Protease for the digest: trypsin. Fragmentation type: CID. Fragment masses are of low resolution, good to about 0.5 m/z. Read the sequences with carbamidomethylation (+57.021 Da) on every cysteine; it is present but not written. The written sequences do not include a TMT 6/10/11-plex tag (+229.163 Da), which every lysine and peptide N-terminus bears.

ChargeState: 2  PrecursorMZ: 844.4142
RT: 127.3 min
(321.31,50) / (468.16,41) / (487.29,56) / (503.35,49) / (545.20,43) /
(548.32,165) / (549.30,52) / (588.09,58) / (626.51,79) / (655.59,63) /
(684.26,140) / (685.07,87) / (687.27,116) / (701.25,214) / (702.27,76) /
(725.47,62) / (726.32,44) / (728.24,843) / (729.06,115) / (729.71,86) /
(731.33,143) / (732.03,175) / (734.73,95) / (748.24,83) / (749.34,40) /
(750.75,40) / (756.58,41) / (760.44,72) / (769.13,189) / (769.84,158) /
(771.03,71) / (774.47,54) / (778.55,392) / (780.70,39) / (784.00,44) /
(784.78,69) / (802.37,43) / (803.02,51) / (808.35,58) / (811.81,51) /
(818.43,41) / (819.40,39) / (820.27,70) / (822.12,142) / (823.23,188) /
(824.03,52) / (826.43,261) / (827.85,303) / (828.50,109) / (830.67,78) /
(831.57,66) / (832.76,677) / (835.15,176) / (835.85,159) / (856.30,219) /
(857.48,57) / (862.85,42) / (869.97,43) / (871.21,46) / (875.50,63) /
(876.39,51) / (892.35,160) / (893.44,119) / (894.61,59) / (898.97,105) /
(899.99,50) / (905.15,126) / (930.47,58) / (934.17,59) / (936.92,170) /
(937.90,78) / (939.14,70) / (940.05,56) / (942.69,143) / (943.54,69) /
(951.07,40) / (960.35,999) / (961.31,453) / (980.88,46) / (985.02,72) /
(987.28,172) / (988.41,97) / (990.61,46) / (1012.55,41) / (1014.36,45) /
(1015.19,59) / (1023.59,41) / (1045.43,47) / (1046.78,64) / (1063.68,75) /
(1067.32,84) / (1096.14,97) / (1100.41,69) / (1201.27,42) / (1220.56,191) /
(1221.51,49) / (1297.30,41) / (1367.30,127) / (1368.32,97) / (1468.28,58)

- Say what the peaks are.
  468.16 = y4, 728.24 = y6 +PY, 856.30 = y7 +Q, 987.28 = y8 +M, 1100.41 = y9 +I, 487.29 = b3 +DAA, 701.25 = b5 +TI, 960.35 = b7 +MQ, 1220.56 = b9 +PY, 835.15 = precursor-H2O^2, 702.27 = b5+i, 729.06 = y6+i, 857.48 = y7+i, 961.31 = b7+i, 988.41 = y8+i, 1221.51 = b9+i

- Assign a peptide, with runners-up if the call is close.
  - DAATIMQPYFTSN, probability 99%

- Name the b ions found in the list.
  b3, b5, b7 and b9.